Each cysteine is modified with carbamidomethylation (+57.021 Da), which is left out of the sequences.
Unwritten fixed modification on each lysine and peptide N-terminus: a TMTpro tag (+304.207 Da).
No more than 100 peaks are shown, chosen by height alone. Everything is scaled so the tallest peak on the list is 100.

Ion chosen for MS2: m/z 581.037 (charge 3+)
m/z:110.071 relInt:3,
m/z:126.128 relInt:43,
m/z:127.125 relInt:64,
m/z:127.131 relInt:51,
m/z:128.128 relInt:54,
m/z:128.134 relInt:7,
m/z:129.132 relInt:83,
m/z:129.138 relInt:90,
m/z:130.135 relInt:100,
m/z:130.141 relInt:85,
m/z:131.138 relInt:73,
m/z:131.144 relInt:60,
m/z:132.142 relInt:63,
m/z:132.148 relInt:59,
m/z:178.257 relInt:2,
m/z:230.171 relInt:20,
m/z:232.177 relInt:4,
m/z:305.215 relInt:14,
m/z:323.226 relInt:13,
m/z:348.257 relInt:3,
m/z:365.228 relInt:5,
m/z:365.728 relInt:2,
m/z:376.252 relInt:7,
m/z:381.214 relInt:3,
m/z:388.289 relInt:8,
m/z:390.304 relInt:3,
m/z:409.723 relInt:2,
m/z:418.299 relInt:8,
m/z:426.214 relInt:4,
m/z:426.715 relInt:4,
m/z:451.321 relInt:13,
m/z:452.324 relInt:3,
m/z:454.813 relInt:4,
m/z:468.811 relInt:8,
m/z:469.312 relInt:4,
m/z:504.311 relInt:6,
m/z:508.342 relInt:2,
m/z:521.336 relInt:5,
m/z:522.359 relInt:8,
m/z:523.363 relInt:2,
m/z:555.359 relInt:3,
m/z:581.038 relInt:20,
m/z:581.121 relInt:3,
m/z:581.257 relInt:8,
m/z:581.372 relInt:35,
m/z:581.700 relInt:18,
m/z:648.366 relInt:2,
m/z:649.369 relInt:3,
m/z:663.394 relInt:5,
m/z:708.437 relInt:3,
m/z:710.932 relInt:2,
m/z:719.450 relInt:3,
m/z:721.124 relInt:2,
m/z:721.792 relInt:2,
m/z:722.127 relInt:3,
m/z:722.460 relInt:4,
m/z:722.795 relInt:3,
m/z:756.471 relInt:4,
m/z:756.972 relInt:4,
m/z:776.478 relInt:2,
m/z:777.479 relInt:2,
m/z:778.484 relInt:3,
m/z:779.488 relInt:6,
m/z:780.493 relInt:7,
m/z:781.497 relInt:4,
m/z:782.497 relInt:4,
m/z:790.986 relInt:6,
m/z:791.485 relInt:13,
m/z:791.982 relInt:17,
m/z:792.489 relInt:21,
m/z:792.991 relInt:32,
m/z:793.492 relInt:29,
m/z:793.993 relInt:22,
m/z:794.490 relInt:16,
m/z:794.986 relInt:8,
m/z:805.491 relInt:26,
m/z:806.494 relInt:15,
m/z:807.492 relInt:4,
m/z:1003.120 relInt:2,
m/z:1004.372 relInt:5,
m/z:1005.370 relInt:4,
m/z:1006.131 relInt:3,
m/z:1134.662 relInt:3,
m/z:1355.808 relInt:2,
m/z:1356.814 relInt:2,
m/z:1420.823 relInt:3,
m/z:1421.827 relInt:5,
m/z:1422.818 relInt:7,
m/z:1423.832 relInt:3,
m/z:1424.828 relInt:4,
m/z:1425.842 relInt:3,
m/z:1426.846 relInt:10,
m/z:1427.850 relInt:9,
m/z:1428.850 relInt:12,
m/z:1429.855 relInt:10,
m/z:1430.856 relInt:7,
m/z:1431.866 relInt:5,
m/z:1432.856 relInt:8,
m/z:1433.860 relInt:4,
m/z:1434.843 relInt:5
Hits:
#1 AQKPWAK: very strong, 99%
Molecular formula: C63[13C]21H136N14[15N]6O18
Calculated monoisotopic mass: 1740.0868 Da
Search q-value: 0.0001
Precursor neutral mass: 1740.089 Da
Order not shown by the fragments: none
Ions assigned:
126.128	reporter ion
127.125	reporter ion
127.131	reporter ion
128.128	reporter ion
128.134	reporter ion
129.132	reporter ion
129.138	reporter ion
130.135	reporter ion
130.141	reporter ion
131.138	reporter ion
131.144	reporter ion
132.142	reporter ion
132.148	reporter ion
305.215	whole tag
348.257	a(1)
376.252	b(1)
451.321	y(1)
452.324	y(1)+i
468.811	b(3)^2
469.312	b(3)^2+i
504.311	b(2)
522.359	y(2)
523.363	y(2)+i
581.038	parent^3
581.372	parent^3+i
708.437	y(3)
805.491	y(4)
806.494	y(4)+i
807.492	y(4)+2i

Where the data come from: The sample is from Mus musculus. The sample: material: heart. Digestion: trypsin. Acquisition: HCD on Orbitrap Fusion Lumos.